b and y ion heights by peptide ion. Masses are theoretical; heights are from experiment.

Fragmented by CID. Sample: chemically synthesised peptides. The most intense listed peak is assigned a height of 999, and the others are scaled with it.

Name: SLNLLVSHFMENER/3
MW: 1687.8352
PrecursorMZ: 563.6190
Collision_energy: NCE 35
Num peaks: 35
175.119 3 y_1
201.123 46 b_2
274.127 1 y_4^2+
304.162 3 y_2
315.166 33 b_3
339.647 2 y_5^2+
413.182 14 y_6^2+
418.204 17 y_3
428.250 50 b_4
432.751 14 b_8^2+
481.711 55 y_7^2+
506.285 24 b_9^2+
525.227 138 y_8^2+
541.334 95 b_5
547.247 75 y_4
571.805 15 b_10^2+
574.761 141 y_9^2+
631.303 338 y_10^2+
636.326 15 b_11^2+
640.403 17 b_6
678.288 24 y_5
687.845 109 y_11^2+
693.348 5 b_12^2+
727.435 16 b_7
744.867 999 y_12^2+
757.869 3 b_13^2+
801.409 6 y_13^2+
825.356 21 y_6
864.494 18 b_8
962.415 2 y_7
1011.562 15 b_9
1049.447 3 y_8
1142.603 2 b_10
1148.515 1 y_9
1271.645 1 b_11

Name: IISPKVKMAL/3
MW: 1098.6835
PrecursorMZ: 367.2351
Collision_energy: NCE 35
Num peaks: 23
132.102 28 y_1
203.139 10 y_2
227.175 100 b_2
270.181 14 b_5^2+
281.175 19 y_5^2+
314.207 13 b_3
319.715 1 b_6^2+
334.180 16 y_3
345.223 51 y_6^2+
393.749 106 y_7^2+
411.260 3 b_4
437.265 999 y_8^2+
449.283 5 b_8^2+
462.274 19 y_4
484.802 168 b_9^2+
493.807 801 y_9^2+
539.355 3 b_5
561.343 24 y_5
638.424 1 b_6
689.438 5 y_6
766.519 1 b_7
786.491 13 y_7
873.523 1 y_8

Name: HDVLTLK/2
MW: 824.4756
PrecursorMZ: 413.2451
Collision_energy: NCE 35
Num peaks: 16
147.113 349 y_1
233.126 3 b_4^2+
237.668 1 y_4^2+
253.093 629 b_2
260.197 179 y_2
283.650 10 b_5^2+
287.202 1 y_5^2+
344.716 2 y_6^2+
352.162 151 b_3
361.245 145 y_3
465.246 165 b_4
474.329 121 y_4
566.293 332 b_5
573.397 728 y_5
679.377 466 b_6
688.424 999 y_6

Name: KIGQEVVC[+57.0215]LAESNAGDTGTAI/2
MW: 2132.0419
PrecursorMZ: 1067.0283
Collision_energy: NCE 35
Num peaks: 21
361.208 12 y_4
427.266 25 b_4
462.256 122 y_5
556.309 81 b_5
577.283 35 y_6
614.324 4 b_11^2+
634.304 140 y_7
655.377 310 b_6
705.341 130 y_8
750.380 38 b_14^2+
754.446 999 b_7
778.891 60 b_15^2+
819.384 247 y_9
836.404 76 b_16^2+
906.416 487 y_10
914.476 375 b_8
915.439 224 b_18^2+
965.962 436 b_19^2+
1001.481 718 b_20^2+
1027.560 836 b_9
1035.459 738 y_11

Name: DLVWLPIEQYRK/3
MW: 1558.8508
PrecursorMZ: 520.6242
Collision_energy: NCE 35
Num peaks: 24
147.113 1 y_1
152.111 1 y_2^2+
229.118 256 b_2
297.672 1 y_4^2+
303.214 1 y_2
328.187 169 b_3
362.193 1 y_5^2+
418.735 4 y_6^2+
466.277 7 y_3
467.261 53 y_7^2+
514.266 8 b_4
523.803 2 y_8^2+
594.336 8 y_4
616.843 999 y_9^2+
627.350 9 b_5
666.377 867 y_10^2+
707.380 4 b_11^2+
723.378 13 y_5
724.403 3 b_6
836.462 6 y_6
837.487 4 b_7
933.515 4 y_7
966.529 1 b_8
1046.599 1 y_8

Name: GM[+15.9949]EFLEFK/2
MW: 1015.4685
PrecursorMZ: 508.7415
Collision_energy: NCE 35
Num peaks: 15
147.113 21 y_1
205.064 231 b_2
294.181 451 y_2
334.107 170 b_3
342.192 1 y_5^2+
406.713 10 y_6^2+
423.224 338 y_3
480.231 152 y_7^2+
481.175 106 b_4
536.308 237 y_4
594.259 193 b_5
683.376 397 y_5
723.302 324 b_6
812.419 999 y_6
870.370 163 b_7

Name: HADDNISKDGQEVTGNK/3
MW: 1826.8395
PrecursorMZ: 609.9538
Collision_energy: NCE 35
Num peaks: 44
209.103 190 b_2
210.116 16 y_4^2+
259.650 4 y_5^2+
261.156 29 y_2
277.104 7 b_5^2+
318.177 93 y_3
324.130 49 b_3
324.172 49 y_6^2+
333.646 4 b_6^2+
377.162 27 b_7^2+
388.201 23 y_7^2+
419.225 285 y_4
439.157 216 b_4
441.209 42 b_8^2+
498.723 455 b_9^2+
518.293 192 y_5
527.233 61 b_10^2+
538.273 184 y_10^2+
553.200 344 b_5
581.789 416 y_11^2+
591.263 179 b_11^2+
638.331 157 y_12^2+
647.336 233 y_6
655.784 40 b_12^2+
666.284 536 b_6
695.352 508 y_13^2+
705.318 146 b_13^2+
753.316 610 b_7
755.842 110 b_14^2+
775.394 87 y_7
784.353 77 b_15^2+
810.379 999 y_15^2+
832.416 509 y_8
841.374 329 b_16^2+
845.898 483 y_16^2+
881.411 89 b_8
947.443 597 y_9
996.438 26 b_9
1053.460 6 b_10
1075.538 133 y_10
1162.570 88 y_11
1181.518 5 b_11
1275.654 2 y_12
1310.561 4 b_12

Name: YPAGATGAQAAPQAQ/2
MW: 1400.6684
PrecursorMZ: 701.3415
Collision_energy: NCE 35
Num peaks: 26
218.114 16 y_2
261.123 1 b_2
332.160 3 b_3
346.172 6 y_3
389.182 1 b_4
443.225 779 y_4
460.219 12 b_5
514.262 122 y_5
561.267 10 b_6
585.299 37 y_6
618.288 5 b_7
689.325 21 b_8
713.358 18 y_7
784.395 5 y_8
817.384 52 b_9
841.416 11 y_9
888.421 134 b_10
942.464 57 y_10
959.458 999 b_11
1013.501 2 y_11
1056.511 8 b_12
1070.522 8 y_12
1141.560 1 y_13
1184.569 85 b_13
1238.612 4 y_14
1255.607 113 b_14

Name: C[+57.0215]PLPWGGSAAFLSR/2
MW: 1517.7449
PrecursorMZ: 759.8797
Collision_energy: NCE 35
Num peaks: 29
258.091 24 b_2
262.151 15 y_2
371.175 457 b_3
375.235 23 y_3
376.208 5 y_7^2+
468.228 10 b_4
522.303 42 y_4
526.270 13 y_10^2+
574.796 234 y_11^2+
593.341 37 y_5
631.338 434 y_12^2+
654.307 42 b_5
664.378 27 y_6
679.864 13 y_13^2+
711.328 32 b_6
751.410 330 y_7
768.350 3 b_7
808.431 81 y_8
855.382 6 b_8
865.453 202 y_9
926.419 11 b_9
997.456 15 b_10
1051.532 70 y_10
1144.524 14 b_11
1148.585 999 y_11
1257.609 16 b_12
1261.669 45 y_12
1344.641 6 b_13
1358.722 2 y_13

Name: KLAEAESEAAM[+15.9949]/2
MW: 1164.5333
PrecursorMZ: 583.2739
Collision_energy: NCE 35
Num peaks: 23
166.053 95 y_1
237.090 269 y_2
242.186 21 b_2
257.155 1 b_5^2+
308.127 174 y_3
313.223 58 b_3
321.676 1 b_6^2+
365.193 1 b_7^2+
429.714 4 b_8^2+
437.170 64 y_4
442.266 179 b_4
513.303 211 b_5
524.202 386 y_5
642.346 518 b_6
653.245 173 y_6
724.282 239 y_7
729.378 132 b_7
853.324 113 y_8
858.420 381 b_8
924.362 82 y_9
929.457 638 b_9
1000.495 999 b_10
1037.446 6 y_10